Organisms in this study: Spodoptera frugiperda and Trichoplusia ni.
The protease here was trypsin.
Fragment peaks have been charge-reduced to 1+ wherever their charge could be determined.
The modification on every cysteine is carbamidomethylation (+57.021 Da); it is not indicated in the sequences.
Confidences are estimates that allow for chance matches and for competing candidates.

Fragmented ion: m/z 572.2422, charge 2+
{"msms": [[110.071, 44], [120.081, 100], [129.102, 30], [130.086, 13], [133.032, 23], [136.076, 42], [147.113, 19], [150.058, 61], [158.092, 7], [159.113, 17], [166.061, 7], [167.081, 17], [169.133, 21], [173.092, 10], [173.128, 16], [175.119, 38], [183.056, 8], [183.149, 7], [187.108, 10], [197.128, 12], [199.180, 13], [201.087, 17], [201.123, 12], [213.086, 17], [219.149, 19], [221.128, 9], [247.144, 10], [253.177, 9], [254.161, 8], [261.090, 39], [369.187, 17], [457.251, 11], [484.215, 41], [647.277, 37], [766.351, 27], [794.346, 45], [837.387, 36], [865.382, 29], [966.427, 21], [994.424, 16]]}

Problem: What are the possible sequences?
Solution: RPDDYFAEM 99%

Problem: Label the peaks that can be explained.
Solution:
* 120.081 = immonium F
* 136.076 = immonium Y
* 150.058 = y1+
* 173.092 = AE-CO internal
* 201.087 = AE internal
* 213.086 = PD internal
* 254.161 = b2+
* 261.090 = y2-H2O+
* 369.187 = b3+
* 484.215 = b4+
* 647.277 = b5+
* 766.351 = a6+
* 794.346 = b6+
* 837.387 = a7+
* 865.382 = b7+
* 966.427 = a8+
* 994.424 = b8+